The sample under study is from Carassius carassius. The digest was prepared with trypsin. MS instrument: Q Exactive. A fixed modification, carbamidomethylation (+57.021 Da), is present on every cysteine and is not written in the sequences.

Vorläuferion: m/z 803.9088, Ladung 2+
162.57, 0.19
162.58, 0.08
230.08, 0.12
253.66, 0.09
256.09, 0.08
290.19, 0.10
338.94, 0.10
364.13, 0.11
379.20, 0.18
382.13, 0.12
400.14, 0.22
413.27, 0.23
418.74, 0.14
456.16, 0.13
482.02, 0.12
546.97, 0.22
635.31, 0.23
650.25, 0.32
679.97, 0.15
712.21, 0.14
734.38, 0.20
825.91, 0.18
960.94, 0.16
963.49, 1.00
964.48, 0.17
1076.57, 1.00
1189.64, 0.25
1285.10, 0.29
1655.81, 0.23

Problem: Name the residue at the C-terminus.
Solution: K (lysine).

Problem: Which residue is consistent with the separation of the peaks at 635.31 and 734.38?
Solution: Peak-to-peak difference 99.07; matches valine (V), residue mass 99.07.

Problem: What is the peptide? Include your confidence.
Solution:
* DNSTLLTQVQQTMK (confident, 99%)

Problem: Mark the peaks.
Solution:
ion	m/z
b2	230.08
y3	379.20
b4-H2O	400.14
y5	635.31
y6	734.38
y8	963.49
y9	1076.57
y10	1189.64

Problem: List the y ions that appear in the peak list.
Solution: y3, y5, y6, y8, y9 and y10.

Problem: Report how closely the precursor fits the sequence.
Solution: Theoretical m/z = 803.9089, thus error = -0.1 ppm.